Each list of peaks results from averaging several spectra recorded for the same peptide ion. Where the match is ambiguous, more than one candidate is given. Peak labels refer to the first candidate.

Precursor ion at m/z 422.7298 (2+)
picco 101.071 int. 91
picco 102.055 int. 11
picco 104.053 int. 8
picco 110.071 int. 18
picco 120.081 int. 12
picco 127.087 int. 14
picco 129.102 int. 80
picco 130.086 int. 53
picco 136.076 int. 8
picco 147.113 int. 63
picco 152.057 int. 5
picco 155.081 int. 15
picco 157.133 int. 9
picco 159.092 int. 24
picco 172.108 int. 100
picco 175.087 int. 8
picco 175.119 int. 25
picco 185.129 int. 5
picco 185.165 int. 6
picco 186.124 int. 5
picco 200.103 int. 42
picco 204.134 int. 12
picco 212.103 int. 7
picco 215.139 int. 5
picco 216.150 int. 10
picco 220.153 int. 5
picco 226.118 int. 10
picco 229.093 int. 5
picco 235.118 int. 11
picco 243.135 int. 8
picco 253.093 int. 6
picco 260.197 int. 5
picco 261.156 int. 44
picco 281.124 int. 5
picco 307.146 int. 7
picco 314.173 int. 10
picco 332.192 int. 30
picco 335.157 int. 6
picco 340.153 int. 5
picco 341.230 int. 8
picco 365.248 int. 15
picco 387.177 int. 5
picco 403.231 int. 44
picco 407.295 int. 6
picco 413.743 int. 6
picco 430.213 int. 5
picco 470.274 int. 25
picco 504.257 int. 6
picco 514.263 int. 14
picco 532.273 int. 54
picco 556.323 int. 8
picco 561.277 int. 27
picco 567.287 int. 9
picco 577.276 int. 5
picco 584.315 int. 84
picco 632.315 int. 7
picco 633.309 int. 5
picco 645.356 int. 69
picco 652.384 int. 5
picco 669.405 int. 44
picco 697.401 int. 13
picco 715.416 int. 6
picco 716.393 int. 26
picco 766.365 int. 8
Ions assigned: 147.11: y1 +K | 204.13: y2 +G | 261.16: y3 +G | 332.19: y4 +A | 403.23: y5 +A | 532.27: y6 +E | 645.36: y7 +I | 716.39: y8 +A | 200.10: b2 +[Carbamidomethyl]-AA | 129.10: y1-H2O | 130.09: y1-NH3 | 186.12: y2-H2O | 514.26: y6-H2O | 314.17: y7-H2O(2+) | 101.07: a1 | 172.11: a2 | 157.13: AI-CO internal | 185.13: AI internal | 215.14: IE-CO internal | 243.14: IE internal | 102.06: imm(E)
Shortlist:
- [Carbamidomethyl]-AAIEAAGGK 0.99
Modified residues: carbamidomethylation on the N-terminus
Formula: C35H61N11O13
Share of listed intensity explained: 60%
Order taken from the database: none

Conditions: Taxonomy: Escherichia coli. The fragmentation method was HCD.